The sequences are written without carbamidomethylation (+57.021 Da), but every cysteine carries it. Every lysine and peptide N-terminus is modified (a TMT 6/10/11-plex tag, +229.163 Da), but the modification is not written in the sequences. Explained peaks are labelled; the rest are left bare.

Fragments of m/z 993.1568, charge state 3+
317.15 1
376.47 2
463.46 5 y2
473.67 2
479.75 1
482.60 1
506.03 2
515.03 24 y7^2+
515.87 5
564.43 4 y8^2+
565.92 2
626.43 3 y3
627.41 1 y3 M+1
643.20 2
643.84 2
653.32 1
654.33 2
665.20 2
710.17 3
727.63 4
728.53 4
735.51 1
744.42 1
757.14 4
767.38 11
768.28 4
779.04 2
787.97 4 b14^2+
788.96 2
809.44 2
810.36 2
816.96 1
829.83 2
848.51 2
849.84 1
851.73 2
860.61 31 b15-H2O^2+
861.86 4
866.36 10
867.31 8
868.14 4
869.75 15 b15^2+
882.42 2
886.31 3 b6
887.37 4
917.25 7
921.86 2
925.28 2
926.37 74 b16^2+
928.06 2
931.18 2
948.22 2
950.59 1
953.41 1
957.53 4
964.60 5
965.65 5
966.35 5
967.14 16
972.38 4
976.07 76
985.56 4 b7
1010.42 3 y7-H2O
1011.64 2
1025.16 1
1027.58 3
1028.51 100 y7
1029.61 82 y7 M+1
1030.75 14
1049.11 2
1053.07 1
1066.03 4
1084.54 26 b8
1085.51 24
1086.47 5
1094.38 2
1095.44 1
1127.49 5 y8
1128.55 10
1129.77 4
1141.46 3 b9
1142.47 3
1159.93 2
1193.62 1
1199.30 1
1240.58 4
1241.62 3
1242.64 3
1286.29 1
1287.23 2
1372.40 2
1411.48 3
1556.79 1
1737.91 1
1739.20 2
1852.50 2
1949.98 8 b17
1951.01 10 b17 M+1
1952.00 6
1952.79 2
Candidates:
* SYGGYEVVGGSSDSYLVPGM(+15.99)TYSK (prob. 99%)
Modifications: oxidation on M20; Molecular formula: C127[13C]8H203N27[15N]2O44S; Calculated monoisotopic mass: 2976.4469 Da; Mass error: +0.6 ppm; Share of listed intensity explained: 53%; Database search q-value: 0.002; From protein: Corneodesmosin (CDSN, Q15517); Position in protein: 292-315; Residues the ladder does not order: S1-E6, G10-S14, P18-T21, S23-K24

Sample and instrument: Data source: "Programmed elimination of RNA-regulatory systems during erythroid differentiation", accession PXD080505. Organisms in this study: Homo sapiens and Mus musculus. Sorted reticulocytes lysed in urea, reduced/alkylated, chloroform-methanol precipitated, Trypsin/LysC digested, TMT labeled, pooled, basic pH reversed-phase fractionated (12 fractions), nanoLC on Accucore C18, Orbitrap Lumos/Ascend with FAIMS in SPS-MS3 mode. Sample details: material: sorted blood reticulocytes; method: TMT multiplexed, SPS-MS3 with FAIMS; fraction: BPRP fraction 05. Proteolysis: trypsin. Precursors were fragmented using CID. Expect fragment mass errors of up to 0.5 m/z.